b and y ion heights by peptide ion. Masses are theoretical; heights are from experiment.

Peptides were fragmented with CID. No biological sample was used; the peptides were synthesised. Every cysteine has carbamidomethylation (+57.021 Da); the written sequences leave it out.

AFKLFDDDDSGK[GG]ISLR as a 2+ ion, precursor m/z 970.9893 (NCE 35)
1219.591:100 (y10)
1481.687:97 (y12)
874.510:95 (y7)
952.441:92 (b8)
1334.618:81 (y11)
861.936:72 (y14(2+))
722.387:55 (b6)
1104.564:47 (y9)
1594.771:47 (y13)
989.537:43 (y8)
1067.468:42 (b9)
460.292:39 (b4)
1566.743:33 (b13)
607.360:27 (b5)
787.478:24 (y6)
488.319:23 (y4)
375.235:22 (y3)
837.414:20 (b7)
935.471:20 (y15(2+))
1453.659:19 (b12)
797.889:13 (y13(2+))
730.457:10 (y5)
1766.859:8 (b15)
347.208:7 (b3)
741.347:7 (y12(2+))
1154.500:7 (b10)
610.299:6 (y10(2+))
1653.776:6 (b14)
577.754:5 (b10(2+))
727.333:5 (b12(2+))
783.875:5 (b13(2+))
883.933:5 (b15(2+))
667.813:4 (y11(2+))
827.391:3 (b14(2+))
534.238:2 (b9(2+))
606.264:2 (b11(2+))
1211.521:2 (b11)
288.203:1 (y2)
476.724:1 (b8(2+))
495.272:1 (y8(2+))
1722.866:1 (y14)

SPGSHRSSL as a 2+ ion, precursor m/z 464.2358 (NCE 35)
420.720:100 (y8(2+))
372.193:90 (y7(2+))
398.688:42 (b8(2+))
743.379:40 (y7)
599.326:29 (y5)
686.358:21 (y6)
355.172:14 (b7(2+))
185.092:13 (b2)
311.656:10 (b6(2+))
300.167:8 (y5(2+))
622.306:8 (b6)
219.134:7 (y2)
242.114:7 (b3)
329.146:7 (b4)
306.166:6 (y3)
343.683:6 (y6(2+))
796.370:6 (b8)
709.338:5 (b7)
840.432:1 (y8)

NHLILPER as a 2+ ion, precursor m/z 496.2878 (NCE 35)
627.382:100 (y5)
740.466:94 (y6)
252.109:54 (b2)
365.193:53 (b3)
478.277:51 (b4)
514.298:46 (y4)
401.214:25 (y3)
439.266:22 (y7(2+))
591.361:15 (b5)
175.119:4 (y1)
817.457:4 (b7)

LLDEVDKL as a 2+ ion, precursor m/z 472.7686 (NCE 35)
718.362:100 (y6)
227.175:25 (b2)
813.435:16 (b7)
407.221:12 (b7(2+))
342.202:10 (b3)
603.335:9 (y5)
375.224:8 (y3)
831.446:7 (y7)
685.340:6 (b6)
260.197:5 (y2)
416.227:5 (y7(2+))
570.313:5 (b5)
359.685:4 (y6(2+))

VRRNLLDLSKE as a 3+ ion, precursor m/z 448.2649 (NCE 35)
598.367:100 (b10(2+))
434.262:64 (b7(2+))
534.320:27 (b9(2+))
148.060:10 (y1)
490.804:10 (b8(2+))
526.321:9 (b4)
476.271:7 (y4)
128.592:3 (b2(2+))
276.155:3 (y2)
263.664:2 (b4(2+))
363.187:2 (y3)
412.278:2 (b3)
544.309:2 (y9(2+))
591.298:2 (y5)
622.359:2 (y10(2+))
376.748:1 (b6(2+))